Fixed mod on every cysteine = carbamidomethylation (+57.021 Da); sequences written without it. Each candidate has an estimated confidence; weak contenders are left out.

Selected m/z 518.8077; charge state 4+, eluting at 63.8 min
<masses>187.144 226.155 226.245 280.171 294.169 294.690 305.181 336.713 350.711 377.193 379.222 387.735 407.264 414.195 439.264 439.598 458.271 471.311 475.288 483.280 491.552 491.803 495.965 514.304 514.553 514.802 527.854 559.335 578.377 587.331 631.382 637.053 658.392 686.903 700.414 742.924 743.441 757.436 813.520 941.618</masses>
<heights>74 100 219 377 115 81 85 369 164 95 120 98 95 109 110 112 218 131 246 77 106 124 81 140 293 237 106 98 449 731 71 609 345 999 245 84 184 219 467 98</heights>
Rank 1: YGRPLLGCTIKPKLGLSAK - 99%
Chemical formula: C94H162N26O24S
Calculated mass: 2071.1976 Da
Precursor error: +2.0 ppm
Intensity explained: 81%
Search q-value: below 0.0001
Order not fixed by the main ion series: G2-R3, P4-L5, P12-K13, G15-L16, S17-K19
Fragment annotation: 226.155 is int KP; 294.169 is b5^2; 294.690 is y6^2; 305.181 is y3; 350.711 is b6^2; 377.193 is b3; 379.222 is b7^2; 407.264 is y8^2; 439.264 is y12^3; 439.598 is y12^3+i; 458.271 is y13^3; 471.311 is y9^2; 475.288 is y5; 495.965 is y14^3; 514.304 is parent-H2O^4; 514.553 is parent-NH3^4; 514.802 is parent-NH3^4+i; 527.854 is y10^2; 559.335 is a5; 578.377 is y11^2; 587.331 is b5; 637.053 is y18^3; 658.392 is y12^2; 686.903 is y13^2; 700.414 is b6; 742.924 is b13^2; 743.441 is y14^2; 757.436 is b7; 813.520 is y8; 941.618 is y9

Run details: The sample was prepared from Arabidopsis thaliana. Recorded for this sample: strain: Col-0; genotype: wild type; material: shoot; treatment: abscisic acid (ABA); dose: 50 µM; time: 90 min; extract: phosphopeptide enrichment (HAMMOC). Protein cleavage by trypsin. Which instrument and fragmentation? Q Exactive and HCD.